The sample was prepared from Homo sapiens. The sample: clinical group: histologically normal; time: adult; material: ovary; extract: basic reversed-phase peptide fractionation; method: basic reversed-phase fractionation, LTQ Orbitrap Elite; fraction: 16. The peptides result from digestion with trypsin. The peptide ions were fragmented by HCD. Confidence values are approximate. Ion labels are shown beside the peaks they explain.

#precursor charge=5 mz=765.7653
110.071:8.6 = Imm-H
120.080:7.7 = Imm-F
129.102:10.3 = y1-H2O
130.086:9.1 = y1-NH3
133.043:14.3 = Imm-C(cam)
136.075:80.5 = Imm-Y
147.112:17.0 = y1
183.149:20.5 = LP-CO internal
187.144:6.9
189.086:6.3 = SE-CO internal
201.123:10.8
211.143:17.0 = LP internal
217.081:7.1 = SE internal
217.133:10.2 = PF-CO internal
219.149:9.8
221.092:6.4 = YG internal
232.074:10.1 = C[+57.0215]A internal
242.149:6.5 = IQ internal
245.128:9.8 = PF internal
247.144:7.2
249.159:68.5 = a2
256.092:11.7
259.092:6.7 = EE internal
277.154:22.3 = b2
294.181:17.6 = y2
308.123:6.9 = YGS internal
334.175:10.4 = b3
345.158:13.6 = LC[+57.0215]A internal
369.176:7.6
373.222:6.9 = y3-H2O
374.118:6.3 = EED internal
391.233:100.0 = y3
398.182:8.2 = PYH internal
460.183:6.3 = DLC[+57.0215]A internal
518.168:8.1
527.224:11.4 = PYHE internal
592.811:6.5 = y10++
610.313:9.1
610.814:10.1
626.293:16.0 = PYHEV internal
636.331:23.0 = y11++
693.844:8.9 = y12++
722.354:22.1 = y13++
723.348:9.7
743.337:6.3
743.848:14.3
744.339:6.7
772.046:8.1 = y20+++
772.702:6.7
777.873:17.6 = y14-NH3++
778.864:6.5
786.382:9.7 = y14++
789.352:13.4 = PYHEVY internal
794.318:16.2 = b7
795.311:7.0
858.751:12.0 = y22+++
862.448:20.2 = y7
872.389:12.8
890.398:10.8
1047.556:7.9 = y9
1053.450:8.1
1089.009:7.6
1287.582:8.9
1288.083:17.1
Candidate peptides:
  IYGSEEDLC[+57.0215]ALPYHEVYTIQGN[+0.9840]SHGKPC[+57.0215]TIPFK | 0.90
Mods: carbamidomethylation on C9, deamidation on N22 and carbamidomethylation on C28 | Elemental formula: C171H254N42O54S2 | Calculated monoisotopic mass: 3823.7862 Da | Precursor mass error: +1.0 ppm | From protein: C-type mannose receptor 2 (MRC2, Q9UBG0) | Species: Homo sapiens | Neutral mass: 3823.790 Da